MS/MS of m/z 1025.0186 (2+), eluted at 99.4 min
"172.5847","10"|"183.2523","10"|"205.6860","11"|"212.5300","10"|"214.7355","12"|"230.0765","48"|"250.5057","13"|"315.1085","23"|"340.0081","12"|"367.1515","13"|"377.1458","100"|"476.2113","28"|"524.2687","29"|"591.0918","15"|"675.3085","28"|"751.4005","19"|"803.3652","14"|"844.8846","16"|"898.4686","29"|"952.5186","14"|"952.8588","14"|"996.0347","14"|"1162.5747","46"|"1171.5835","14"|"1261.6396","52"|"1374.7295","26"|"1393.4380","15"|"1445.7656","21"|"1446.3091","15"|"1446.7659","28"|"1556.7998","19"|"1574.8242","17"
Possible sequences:
- NDFVQALVTYFNIEFTK, probability 99%
Chemical formula: C97H141N21O28; Intensity explained: 64%; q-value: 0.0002; Observed mass: 2048.023 Da
Fragment assignments: b2 = 230.0765, b3 = 377.1458, b4 = 476.2113, y4 = 524.2687, b6 = 675.3085, y6 = 751.4005, y7 = 898.4686, y9 = 1162.5747, y10 = 1261.6396, y11 = 1374.7295, y12 = 1445.7656, y12 M+1 = 1446.7659, y13-NH3 = 1556.7998

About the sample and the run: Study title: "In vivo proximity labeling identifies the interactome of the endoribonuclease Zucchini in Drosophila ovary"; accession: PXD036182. The specimen is from Drosophila melanogaster. Sample details: material: ovary; extract: streptavidin-enriched biotinylated peptides. Enzyme: trypsin. Instrument: Orbitrap Eclipse, HCD.